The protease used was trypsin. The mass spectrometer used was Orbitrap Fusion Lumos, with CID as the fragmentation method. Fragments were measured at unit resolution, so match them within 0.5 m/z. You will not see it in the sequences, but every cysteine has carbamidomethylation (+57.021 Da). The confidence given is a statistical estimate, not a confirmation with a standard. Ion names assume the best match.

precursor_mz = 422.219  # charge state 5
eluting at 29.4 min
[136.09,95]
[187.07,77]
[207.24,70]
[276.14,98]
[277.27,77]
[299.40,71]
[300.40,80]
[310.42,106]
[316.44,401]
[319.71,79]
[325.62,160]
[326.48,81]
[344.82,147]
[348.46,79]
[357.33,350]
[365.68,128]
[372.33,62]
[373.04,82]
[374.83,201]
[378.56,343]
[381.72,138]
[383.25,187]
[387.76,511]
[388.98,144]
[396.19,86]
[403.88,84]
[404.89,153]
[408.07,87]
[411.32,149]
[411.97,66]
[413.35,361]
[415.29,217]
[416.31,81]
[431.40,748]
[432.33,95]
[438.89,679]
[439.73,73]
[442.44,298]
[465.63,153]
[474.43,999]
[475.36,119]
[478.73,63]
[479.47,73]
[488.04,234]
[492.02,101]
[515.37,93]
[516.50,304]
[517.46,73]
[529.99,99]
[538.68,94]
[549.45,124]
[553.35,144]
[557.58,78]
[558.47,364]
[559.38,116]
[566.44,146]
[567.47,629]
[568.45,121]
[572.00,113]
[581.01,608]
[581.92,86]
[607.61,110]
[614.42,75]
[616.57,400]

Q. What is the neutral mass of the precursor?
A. 2106.059 Da. Working: subtract the proton mass 1.00728 from the m/z, then multiply by 5.

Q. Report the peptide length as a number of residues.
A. The peptide is 17 residues long.

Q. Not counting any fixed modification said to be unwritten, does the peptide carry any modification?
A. Modifications to report: none.

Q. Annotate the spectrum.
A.
mz,ion
357.33,y5^2
438.89,y6^2
474.43,y7^2
538.68,y8^2
567.47,y9^2
378.56,y9^3
374.83,b6^2
431.40,b7^2
488.04,b8^2
516.50,b9^2
581.01,b10^2
387.76,b10^3
616.57,b11^2
478.73,b8-18^2
276.14,y2 or b2
396.19,b3-17 or y3-17
413.35,y3 or b3
136.09,imm. Y

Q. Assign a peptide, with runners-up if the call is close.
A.
1) FKHTPHLLGEAYNWHTR | almost certain, 99%